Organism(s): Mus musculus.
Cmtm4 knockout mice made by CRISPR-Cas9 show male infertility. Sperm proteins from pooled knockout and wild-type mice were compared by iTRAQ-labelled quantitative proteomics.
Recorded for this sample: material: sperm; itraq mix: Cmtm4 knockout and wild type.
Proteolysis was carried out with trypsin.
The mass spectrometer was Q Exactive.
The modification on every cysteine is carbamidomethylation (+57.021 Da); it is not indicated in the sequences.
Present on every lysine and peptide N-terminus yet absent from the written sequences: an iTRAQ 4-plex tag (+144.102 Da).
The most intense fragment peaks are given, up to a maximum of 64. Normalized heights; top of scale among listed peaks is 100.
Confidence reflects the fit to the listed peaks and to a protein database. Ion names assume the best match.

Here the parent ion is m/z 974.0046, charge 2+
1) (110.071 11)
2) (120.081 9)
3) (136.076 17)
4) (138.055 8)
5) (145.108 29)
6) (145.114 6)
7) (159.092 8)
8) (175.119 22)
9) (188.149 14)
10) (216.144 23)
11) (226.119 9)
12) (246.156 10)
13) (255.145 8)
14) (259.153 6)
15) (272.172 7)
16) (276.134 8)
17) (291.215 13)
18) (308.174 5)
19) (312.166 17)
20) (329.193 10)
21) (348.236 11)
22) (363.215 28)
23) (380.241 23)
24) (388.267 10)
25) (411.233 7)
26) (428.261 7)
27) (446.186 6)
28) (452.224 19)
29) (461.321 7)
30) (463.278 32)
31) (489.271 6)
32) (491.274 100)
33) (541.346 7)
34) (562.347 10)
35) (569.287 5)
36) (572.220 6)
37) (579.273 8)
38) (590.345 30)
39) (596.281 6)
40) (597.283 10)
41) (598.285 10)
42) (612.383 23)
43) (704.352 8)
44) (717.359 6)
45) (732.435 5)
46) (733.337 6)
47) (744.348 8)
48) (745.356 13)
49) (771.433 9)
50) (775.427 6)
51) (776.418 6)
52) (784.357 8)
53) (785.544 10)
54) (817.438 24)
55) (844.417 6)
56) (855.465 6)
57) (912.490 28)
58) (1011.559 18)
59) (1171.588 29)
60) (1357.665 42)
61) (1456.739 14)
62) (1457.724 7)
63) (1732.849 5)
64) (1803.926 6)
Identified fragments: 175.119: y1; 272.172: y2; 329.193: y3; 428.261: y4; 541.346: y5; 612.383: y6; 855.465: y8; 912.490: y9; 1011.559: y10; 1171.588: y11; 1357.665: y12; 1456.739: y13; 216.144: b1; 363.215: b2; 491.274: b3; 590.345: b4; 776.418: b5; 255.145: y2-NH3; 312.166: y3-NH3; 411.233: y4-NH3; 188.149: a1; 463.278: a3; 562.347: a4; 276.134: FQ internal; 446.186: VWC internal; 120.081: F immonium; 159.092: W immonium; 145.108: cleaved tag
Likeliest peptide: AFQVWCVGNEALVGPR
Estimated confidence: 99%
Precursor error: -0.4 ppm; Precursor neutral mass: 1945.995 Da